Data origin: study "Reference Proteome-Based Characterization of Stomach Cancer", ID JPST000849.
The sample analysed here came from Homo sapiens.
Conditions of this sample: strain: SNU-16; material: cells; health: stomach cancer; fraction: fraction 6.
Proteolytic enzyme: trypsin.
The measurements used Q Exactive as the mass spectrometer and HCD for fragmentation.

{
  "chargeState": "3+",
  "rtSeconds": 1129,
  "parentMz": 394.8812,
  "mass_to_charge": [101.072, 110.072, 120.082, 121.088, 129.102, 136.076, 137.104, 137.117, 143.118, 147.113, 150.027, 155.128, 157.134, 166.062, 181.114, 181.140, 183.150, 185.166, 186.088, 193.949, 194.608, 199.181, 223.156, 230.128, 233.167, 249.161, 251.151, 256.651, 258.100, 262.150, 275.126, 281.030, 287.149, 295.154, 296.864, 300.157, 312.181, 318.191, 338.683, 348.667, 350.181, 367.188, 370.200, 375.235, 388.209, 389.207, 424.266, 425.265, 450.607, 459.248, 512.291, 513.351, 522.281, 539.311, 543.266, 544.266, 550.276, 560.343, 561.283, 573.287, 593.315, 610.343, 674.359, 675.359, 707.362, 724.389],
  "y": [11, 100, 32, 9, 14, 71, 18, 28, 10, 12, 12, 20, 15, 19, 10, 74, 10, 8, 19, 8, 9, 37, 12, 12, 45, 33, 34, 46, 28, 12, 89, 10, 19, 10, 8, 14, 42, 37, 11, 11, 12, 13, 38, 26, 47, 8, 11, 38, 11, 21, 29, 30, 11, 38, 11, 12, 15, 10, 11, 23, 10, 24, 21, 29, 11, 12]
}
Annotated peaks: 110.072: Imm-H; 275.126: b2; 181.140: y1; 388.209: b3; 312.181: y2; 539.311: y4; 370.200: b3-H2O; 425.265: y3; 251.151: internal-HI; 610.343: y5; 573.287: b5; 459.248: b4; 287.149: b5 2+; 186.088: internal-AN; 724.389: y6; 223.156: internal-HI-CO; 230.128: b4 2+; 522.281: y4-NH3; 707.362: y6-NH3; 593.315: y5-NH3; 295.154: y2-NH3; 194.608: b3 2+; 389.207: precursor-NH3 3+
Call: HHIANANLMR[Label:13C(6)]
Probability correct: 99%
Close rivals: -
Modifications: a heavy SILAC label on R10 | Calculated mass: 1181.6183 Da | Intensity explained: 45% | Protein match: Deoxyhypusine synthase (DHPS, P49366) | Protein positions: 288-297 | Measured neutral mass: 1181.622 Da | Order not fixed by the main ion series: none